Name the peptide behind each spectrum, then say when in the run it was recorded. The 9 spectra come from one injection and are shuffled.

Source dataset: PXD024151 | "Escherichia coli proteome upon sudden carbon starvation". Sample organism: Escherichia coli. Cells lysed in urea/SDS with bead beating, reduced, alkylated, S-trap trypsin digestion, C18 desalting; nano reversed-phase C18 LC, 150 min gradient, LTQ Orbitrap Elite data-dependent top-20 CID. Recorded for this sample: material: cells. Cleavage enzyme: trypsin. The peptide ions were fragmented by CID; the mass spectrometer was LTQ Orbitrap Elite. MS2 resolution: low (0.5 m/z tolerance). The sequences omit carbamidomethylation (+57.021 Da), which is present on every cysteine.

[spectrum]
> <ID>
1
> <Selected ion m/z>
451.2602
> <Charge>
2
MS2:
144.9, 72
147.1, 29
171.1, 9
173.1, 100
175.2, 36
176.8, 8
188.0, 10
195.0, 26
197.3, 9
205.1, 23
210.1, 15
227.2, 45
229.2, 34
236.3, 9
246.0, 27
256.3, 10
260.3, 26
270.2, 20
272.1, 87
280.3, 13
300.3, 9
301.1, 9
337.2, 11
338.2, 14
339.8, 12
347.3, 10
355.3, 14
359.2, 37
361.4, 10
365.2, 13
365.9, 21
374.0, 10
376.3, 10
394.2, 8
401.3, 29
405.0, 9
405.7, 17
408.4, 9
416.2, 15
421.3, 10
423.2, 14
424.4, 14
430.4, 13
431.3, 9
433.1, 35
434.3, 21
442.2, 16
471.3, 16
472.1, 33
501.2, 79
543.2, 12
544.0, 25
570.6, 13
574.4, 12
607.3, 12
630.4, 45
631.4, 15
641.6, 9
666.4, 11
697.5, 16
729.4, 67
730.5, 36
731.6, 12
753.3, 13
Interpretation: TAVEAAIAR, probability 0.99
Ion assignments:
y1: 175.2
y2: 246.0
y3: 359.2
y4: 430.4
y5: 501.2
y6: 630.4
y7: 729.4
b2: 173.1
b3: 272.1
b5: 472.1
b6: 543.2
a2: 144.9
precursor-H2O++: 442.2
y6 iso1: 631.4
y7 iso1: 730.5
Recorded at 41.1 min

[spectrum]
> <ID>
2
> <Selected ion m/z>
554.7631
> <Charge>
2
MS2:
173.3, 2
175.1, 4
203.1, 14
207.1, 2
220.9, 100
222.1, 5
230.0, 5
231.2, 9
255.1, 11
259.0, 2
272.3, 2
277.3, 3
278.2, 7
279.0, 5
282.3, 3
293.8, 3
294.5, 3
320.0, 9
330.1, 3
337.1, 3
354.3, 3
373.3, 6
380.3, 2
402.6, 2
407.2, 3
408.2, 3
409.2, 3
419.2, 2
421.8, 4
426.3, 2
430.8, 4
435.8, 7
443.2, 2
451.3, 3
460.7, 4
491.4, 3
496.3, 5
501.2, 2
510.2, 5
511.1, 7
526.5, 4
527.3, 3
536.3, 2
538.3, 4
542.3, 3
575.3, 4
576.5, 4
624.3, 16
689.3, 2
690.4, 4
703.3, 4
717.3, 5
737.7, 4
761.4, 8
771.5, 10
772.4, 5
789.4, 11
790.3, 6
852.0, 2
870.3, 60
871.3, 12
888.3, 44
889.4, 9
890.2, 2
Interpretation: EAM(+15.99)ADRVVMA, probability 0.99
Ion assignments:
y2: 220.9
y5: 575.3
b7: 789.4
b8: 888.3
y2-H2O: 203.1
b3-H2O: 330.1
b8-H2O: 870.3
y3 or a3: 320.0
b7 iso1: 790.3
b8 iso1: 889.4
Recorded at 44.7 min

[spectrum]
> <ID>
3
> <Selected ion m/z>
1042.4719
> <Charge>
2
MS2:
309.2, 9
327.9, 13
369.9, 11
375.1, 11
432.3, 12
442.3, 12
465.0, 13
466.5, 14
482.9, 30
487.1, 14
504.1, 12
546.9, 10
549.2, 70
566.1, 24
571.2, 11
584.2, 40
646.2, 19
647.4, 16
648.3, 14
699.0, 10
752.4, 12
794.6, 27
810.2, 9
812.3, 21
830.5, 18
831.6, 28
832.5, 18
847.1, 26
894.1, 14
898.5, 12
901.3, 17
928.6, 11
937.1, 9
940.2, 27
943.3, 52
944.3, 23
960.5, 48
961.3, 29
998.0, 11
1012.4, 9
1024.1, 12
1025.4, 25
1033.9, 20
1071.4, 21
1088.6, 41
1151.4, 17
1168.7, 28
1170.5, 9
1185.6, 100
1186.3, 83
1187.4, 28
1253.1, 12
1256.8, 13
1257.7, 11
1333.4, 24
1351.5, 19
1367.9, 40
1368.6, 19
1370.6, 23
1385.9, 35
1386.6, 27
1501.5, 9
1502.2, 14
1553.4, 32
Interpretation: (-17.03)-QENQTDEAPKENANSAQAR, probability 0.99
Ion assignments:
y6: 646.2
y8: 831.6
y9: 960.5
y10: 1088.6
y11: 1185.6
y12: 1256.8
y13: 1385.9
b5: 584.2
b12: 1367.9
y13-NH3: 1368.6
b5-H2O: 566.1
b7-H2O: 810.2
y8 iso1: 832.5
y9 iso1: 961.3
y12 iso1: 1257.7
Recorded at 27.7 min

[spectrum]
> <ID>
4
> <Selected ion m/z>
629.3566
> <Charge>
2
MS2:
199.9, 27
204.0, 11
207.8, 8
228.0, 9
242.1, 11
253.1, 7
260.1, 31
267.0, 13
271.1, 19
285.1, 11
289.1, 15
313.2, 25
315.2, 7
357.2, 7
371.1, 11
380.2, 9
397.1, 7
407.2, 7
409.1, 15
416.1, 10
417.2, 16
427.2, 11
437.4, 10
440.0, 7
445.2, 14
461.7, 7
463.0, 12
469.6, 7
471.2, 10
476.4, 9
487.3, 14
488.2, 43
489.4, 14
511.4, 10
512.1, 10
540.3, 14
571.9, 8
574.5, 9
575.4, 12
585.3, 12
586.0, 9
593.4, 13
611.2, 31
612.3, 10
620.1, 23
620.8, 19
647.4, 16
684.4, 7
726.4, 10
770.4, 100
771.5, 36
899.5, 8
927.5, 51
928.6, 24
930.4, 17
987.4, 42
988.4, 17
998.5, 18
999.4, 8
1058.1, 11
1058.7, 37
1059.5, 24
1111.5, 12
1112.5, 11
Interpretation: AKAGCPVSQVLK, probability 0.99
Ion assignments:
y2: 260.1
y4: 487.3
y7: 770.4
y8: 930.4
y9: 987.4
y10: 1058.7
b3: 271.1
b5: 488.2
b7: 684.4
b9: 899.5
b10: 998.5
b11: 1111.5
y2-H2O: 242.1
b3-H2O: 253.1
b5-NH3: 471.2
y7 iso1: 771.5
y9 iso1: 988.4
b10 iso1: 999.4
Recorded at 44.1 min

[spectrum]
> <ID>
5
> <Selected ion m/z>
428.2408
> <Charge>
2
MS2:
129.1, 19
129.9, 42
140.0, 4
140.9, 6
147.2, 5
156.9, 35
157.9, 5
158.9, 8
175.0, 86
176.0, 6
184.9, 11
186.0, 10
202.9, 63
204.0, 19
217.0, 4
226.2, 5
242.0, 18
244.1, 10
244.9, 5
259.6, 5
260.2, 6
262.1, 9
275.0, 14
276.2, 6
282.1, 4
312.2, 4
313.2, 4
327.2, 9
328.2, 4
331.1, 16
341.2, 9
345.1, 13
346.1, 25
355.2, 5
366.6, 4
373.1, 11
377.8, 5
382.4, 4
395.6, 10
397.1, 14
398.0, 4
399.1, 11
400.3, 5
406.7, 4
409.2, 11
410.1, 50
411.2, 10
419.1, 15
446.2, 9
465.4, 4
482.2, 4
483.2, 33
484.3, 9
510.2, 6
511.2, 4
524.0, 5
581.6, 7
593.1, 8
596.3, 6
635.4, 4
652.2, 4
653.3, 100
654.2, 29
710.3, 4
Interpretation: TTGLHAAGK, probability 0.99
Ion assignments:
y3: 275.0
y4: 346.1
y5: 483.2
y6: 596.3
y7: 653.3
y7++: 327.2
b2: 202.9
b4: 373.1
b5: 510.2
b7: 652.2
b3-H2O: 242.0
a2: 175.0
a4: 345.1
a5: 482.2
precursor-H2O++: 419.1
y5 iso1: 484.3
y7 iso1: 654.2
Recorded at 8.6 min

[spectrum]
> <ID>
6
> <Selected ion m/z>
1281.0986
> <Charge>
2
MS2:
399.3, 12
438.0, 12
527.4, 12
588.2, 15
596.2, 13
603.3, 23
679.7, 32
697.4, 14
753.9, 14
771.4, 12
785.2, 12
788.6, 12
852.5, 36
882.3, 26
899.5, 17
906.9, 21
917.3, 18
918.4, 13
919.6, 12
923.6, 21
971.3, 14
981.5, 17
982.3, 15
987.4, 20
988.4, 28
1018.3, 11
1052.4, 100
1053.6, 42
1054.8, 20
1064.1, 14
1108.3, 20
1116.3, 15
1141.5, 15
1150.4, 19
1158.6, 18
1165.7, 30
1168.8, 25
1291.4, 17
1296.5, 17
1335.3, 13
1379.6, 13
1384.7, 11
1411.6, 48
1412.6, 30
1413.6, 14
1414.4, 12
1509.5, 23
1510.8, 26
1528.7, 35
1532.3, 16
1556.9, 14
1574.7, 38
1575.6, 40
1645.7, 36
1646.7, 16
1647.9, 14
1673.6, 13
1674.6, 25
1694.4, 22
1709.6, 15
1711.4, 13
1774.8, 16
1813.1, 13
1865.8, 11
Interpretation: NSQTGNWQAYDMIAEGVSM(+15.99)ITTK, probability 0.99
Ion assignments:
y8: 852.5
y9: 981.5
y10: 1052.4
y11: 1165.7
y12: 1296.5
y13: 1411.6
y14: 1574.7
y15: 1645.7
b9: 987.4
b10: 1150.4
b13: 1509.5
b15: 1709.6
b17: 1865.8
y13-H2O++: 697.4
y13 iso1: 1412.6
y14 iso1: 1575.6
y15 iso1: 1646.7
Recorded at 146.2 min

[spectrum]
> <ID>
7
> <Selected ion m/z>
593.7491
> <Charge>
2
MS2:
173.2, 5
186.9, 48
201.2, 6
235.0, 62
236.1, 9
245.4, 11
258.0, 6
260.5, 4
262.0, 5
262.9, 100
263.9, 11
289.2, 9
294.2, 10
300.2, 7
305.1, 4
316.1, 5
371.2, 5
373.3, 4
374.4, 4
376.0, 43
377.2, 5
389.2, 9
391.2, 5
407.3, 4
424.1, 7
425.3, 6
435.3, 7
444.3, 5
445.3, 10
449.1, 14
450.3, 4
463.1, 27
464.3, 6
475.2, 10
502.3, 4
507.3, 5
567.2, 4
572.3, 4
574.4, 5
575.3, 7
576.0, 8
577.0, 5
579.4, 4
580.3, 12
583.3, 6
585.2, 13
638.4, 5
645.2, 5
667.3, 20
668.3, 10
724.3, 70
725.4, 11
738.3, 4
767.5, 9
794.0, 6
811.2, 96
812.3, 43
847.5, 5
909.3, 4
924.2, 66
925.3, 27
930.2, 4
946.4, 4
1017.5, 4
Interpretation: MMISGSMCNR, probability 0.99
Ion assignments:
y2: 289.2
y3: 449.1
y4: 580.3
y5: 667.3
y6: 724.3
y7: 811.2
y8: 924.2
b2: 262.9
b3: 376.0
b4: 463.1
b7: 738.3
b4-H2O: 445.3
a2: 235.0
y5 iso1: 668.3
y6 iso1: 725.4
y7 iso1: 812.3
y8 iso1: 925.3
Recorded at 56.0 min

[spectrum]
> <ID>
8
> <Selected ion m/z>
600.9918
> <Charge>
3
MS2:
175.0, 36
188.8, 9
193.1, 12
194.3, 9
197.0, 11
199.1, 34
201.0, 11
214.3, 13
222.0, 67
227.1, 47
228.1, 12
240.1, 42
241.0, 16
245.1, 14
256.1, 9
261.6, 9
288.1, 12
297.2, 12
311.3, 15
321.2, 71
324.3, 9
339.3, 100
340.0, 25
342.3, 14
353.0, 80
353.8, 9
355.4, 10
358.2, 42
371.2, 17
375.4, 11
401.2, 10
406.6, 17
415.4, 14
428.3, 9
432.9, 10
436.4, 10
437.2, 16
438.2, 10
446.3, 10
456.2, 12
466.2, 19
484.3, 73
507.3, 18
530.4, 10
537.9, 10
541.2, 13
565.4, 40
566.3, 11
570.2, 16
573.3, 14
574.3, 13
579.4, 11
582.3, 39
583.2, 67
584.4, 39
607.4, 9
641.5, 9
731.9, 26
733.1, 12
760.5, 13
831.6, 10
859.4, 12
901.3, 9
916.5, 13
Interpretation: (-17.03)-QKVPAKPVNCMGLTFK, probability 0.98
Ion assignments:
y5: 565.4
y13++: 731.9
b2: 240.1
b3: 339.3
b5: 507.3
b8: 831.6
b3-H2O: 321.2
a3: 311.3
a6: 607.4
y5 iso1: 566.3
Recorded at 88.0 min

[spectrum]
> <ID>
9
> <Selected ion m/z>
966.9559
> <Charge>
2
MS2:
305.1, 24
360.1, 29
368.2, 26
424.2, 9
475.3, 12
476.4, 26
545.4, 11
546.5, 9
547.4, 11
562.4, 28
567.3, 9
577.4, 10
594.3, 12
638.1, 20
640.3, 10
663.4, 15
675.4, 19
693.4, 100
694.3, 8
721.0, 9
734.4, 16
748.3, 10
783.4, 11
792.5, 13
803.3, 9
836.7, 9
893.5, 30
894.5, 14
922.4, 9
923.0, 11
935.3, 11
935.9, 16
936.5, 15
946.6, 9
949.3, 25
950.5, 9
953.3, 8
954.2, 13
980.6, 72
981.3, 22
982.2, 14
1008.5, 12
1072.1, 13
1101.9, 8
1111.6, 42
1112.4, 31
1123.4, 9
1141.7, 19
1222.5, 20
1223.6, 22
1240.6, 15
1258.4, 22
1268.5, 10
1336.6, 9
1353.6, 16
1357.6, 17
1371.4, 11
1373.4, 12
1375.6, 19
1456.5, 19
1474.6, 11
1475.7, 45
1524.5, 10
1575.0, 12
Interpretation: AQCVTDFMSTVMSGLSAK, probability 0.99
Ion assignments:
y3: 305.1
y5: 475.3
y6: 562.4
y7: 693.4
y8: 792.5
y9: 893.5
y10: 980.6
y11: 1111.6
y14: 1474.6
b3: 360.1
b6: 675.4
b8: 953.3
b10: 1141.7
b11: 1240.6
b12: 1371.4
y6-NH3: 545.4
b8-H2O: 935.3
b8-NH3: 936.5
b10-H2O: 1123.4
b11-H2O: 1222.5
b11-NH3: 1223.6
b12-H2O: 1353.6
y7 iso1: 694.3
y9 iso1: 894.5
y11 iso1: 1112.4
Recorded at 145.4 min